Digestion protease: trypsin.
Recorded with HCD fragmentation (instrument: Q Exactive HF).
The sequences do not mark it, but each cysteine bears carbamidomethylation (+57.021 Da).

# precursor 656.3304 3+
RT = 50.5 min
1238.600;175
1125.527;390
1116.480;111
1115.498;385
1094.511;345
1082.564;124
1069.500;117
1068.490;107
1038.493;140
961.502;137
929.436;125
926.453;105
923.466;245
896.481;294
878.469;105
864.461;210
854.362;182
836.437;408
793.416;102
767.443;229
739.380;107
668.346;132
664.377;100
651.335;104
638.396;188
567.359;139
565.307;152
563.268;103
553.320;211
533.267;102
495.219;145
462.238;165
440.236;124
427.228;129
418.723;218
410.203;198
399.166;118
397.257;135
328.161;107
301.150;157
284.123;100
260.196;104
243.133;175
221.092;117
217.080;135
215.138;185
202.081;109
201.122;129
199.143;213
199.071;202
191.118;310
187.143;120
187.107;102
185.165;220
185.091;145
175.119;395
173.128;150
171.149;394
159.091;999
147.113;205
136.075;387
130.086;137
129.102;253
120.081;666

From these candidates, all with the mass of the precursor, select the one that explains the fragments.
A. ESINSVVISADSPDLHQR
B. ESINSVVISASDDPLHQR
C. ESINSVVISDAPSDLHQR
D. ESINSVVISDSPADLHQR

Answer D: ESINSVVISDSPADLHQR. Matched ions (b and y): 9 for A, 8 for B, 11 for C and 14 for D.

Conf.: very strong, 99%
Peaks accounted for: 836.437: y7, 175.119: y1, 1125.527: y10, 923.466: y8, 418.723: y7^2+, 553.320: y4, 199.071: b2-H2O, 410.203: y7-NH3^2+, 1238.600: y11, 462.238: y8^2+, 301.150: internal NSV, 1038.493: y9, 217.080: b2, 668.346: y5, 440.236: y3, 739.380: y6, 563.268: y10^2+, 284.123: internal PAD